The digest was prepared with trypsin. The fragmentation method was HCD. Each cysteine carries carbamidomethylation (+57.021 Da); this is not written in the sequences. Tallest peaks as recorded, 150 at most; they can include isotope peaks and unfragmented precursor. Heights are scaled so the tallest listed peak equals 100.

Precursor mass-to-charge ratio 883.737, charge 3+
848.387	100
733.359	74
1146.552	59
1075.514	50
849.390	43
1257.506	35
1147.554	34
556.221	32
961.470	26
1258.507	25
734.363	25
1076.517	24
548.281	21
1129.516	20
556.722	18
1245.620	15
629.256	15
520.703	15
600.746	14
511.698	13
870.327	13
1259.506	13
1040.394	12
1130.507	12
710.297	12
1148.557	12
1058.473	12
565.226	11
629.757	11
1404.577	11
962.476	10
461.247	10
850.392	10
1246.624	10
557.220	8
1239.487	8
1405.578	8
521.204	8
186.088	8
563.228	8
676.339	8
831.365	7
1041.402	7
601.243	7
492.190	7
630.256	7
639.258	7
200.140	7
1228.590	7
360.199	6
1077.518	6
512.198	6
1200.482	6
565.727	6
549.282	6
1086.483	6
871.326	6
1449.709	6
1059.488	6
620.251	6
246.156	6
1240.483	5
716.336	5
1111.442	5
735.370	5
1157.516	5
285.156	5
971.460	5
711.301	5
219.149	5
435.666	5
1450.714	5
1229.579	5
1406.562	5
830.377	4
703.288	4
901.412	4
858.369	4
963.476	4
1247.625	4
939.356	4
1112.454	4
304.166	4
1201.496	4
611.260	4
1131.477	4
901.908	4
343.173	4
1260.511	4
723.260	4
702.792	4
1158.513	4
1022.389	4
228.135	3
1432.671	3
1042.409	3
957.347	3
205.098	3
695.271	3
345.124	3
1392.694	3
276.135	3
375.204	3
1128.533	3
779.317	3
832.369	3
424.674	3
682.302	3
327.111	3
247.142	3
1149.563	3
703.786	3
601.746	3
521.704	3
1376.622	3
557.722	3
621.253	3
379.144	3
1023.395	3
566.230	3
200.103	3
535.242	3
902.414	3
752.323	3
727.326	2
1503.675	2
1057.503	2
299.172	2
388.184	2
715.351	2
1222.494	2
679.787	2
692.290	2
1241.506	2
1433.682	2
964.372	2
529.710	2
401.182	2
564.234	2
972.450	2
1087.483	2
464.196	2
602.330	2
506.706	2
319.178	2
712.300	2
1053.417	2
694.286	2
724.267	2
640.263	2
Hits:
1) FPSCFACSTAAGFVANIDGQSTNAR [good]
2) PFSCFACSTAAGFVANIDGQSTNAR [speculative]
The peaks leave doubt about the order of one residue pair.
PTMs: only the fixed ones | Formula: C112H169N33O38S2 | Cleavages seen: 17 of 24 | Measured neutral mass: 2648.189 Da | Order not shown by the fragments: F1-C4, S8-A11, A24-R25
Peak assignments, assuming the first:
mz,ion
246.156,y2+
360.199,y3+
461.247,y4+
548.281,y5+
676.339,y6+
733.359,y7+
848.387,y8+
961.470,y9+
1075.514,y10+
1146.552,y11+
1245.620,y12+
1392.694,y13+
1449.709,y14+
492.190,b4+
639.258,b5+
710.297,b6+
870.327,b7+
1200.482,b11+
1257.506,b12+
1404.577,b13+
343.173,y3-NH3+
715.351,y7-H2O+
716.336,y7-NH3+
830.377,y8-H2O+
831.365,y8-NH3+
1057.503,y10-H2O+
1128.533,y11-H2O+
1129.516,y11-NH3+
1228.590,y12-NH3+
1432.671,y14-NH3+
692.290,b6-H2O+
939.356,b8-H2O+
1040.394,b9-H2O+
1111.442,b10-H2O+
1239.487,b12-H2O+
304.166,a3+
464.196,a4+
682.302,a6+
186.088,int(AN)
200.103,int(AAG)
200.140,int(NI-CO)
205.098,int(GF)
219.149,int(FV-CO)
228.135,int(NI)
247.142,int(FV)
276.135,int(AGF)
285.156,int(VAN)
299.172,int(ANI)
327.111,int(PSC-H2O)
345.124,int(PSC)
375.204,int(AGFV)
379.144,int(CFA)
563.228,int(PSCFA)
723.260,int(PSCFAC)
549.282,y5+ isotope
564.234,int(PSCFA) isotope
640.263,b5+ isotope
711.301,b6+ isotope
712.300,b6+ 2nd isotope
724.267,int(PSCFAC) isotope
734.363,y7+ isotope
735.370,y7+ 2nd isotope
832.369,y8-NH3+ isotope
849.390,y8+ isotope
850.392,y8+ 2nd isotope
871.326,b7+ isotope
962.476,y9+ isotope
963.476,y9+ 2nd isotope
1041.402,b9-H2O+ isotope
1042.409,b9-H2O+ 2nd isotope
1076.517,y10+ isotope
1077.518,y10+ 2nd isotope
1112.454,b10-H2O+ isotope
1147.554,y11+ isotope
1148.557,y11+ 2nd isotope
1149.563,y11+ 3rd isotope
1240.483,b12-H2O+ isotope
1246.624,y12+ isotope
1247.625,y12+ 2nd isotope
1258.507,b12+ isotope
1259.506,b12+ 2nd isotope
1260.511,b12+ 3rd isotope
1405.578,b13+ isotope
1433.682,y14-NH3+ isotope
1450.714,y14+ isotope